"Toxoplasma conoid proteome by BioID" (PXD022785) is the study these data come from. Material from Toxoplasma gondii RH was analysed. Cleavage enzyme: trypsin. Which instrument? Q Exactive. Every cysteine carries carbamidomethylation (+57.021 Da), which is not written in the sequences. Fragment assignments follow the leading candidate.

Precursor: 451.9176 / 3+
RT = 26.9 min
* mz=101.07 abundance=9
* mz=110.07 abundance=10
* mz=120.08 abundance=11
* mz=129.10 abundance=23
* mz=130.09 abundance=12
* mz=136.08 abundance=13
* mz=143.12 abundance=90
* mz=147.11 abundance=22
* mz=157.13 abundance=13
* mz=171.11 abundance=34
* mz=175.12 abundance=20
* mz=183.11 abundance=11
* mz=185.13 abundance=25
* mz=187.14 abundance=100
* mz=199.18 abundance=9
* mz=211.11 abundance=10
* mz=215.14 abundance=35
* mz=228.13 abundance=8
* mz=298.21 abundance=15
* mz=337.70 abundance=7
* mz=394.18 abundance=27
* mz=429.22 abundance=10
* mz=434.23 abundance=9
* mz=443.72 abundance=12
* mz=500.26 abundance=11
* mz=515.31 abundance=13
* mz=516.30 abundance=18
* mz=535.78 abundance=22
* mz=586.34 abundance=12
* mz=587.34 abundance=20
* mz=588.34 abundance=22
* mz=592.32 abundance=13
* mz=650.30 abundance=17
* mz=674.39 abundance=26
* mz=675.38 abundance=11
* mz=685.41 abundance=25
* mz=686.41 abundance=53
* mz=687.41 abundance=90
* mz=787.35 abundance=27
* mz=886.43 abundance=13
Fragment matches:
147.11: y(1) +K
434.23: y(4) +ASE
650.30: y(6) +TD
787.35: y(7) +H
394.18: y(7)²⁺
886.43: y(8) +V
443.72: y(8)²⁺
500.26: y(9)²⁺ +L
535.78: y(10)²⁺ +A
592.32: y(11)²⁺ +L
171.11: b(2) +AV
129.10: y(1)-H2O
130.09: y(1)-NH3
143.12: a(2)
298.21: int. LAL
110.07: immonium H
Potential peptides:
* AVLALVHTDASEK (confidence 0.99)
Chemical formula: C59H100N16O20; Precursor mass error: +0.7 ppm; Cleavages seen: 8 of 12; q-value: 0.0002; From protein: Eukaryotic translation initiation factor 2A (BN1205_075720, A0A125YPC2); Residues: 277-289; Taxon: Toxoplasma gondii; Order taken from the database: A1-V2, T8-D9, A10-E12